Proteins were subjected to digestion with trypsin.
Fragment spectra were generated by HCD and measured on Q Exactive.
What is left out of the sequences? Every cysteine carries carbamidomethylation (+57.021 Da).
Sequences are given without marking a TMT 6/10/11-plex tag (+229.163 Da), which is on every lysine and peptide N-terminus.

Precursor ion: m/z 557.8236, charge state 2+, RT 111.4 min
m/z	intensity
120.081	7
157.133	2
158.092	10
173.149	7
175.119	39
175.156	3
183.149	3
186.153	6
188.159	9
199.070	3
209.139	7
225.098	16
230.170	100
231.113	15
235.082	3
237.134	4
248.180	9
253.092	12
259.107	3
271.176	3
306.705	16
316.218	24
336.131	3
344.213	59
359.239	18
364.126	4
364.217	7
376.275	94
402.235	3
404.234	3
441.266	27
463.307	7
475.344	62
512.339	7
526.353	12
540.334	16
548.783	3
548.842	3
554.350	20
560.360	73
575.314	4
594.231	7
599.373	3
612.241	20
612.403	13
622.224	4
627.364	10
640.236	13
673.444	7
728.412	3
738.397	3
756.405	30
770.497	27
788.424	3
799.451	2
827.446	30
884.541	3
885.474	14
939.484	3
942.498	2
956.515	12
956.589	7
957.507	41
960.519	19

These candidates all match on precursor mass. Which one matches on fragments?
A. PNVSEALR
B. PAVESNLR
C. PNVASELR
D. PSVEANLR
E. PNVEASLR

A fits best.

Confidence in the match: 99%
What each peak is: 175.119: y1; 359.239: y3; 575.314: y5; 788.424: y7; 441.266: b2; 540.334: b3; 627.364: b4; 756.405: b5; 827.446: b6; 158.092: y1-NH3; 271.176: y2-NH3; 738.397: b5-H2O; 512.339: a3; 599.373: a4; 728.412: a5; 799.451: a6; 230.170: cleaved tag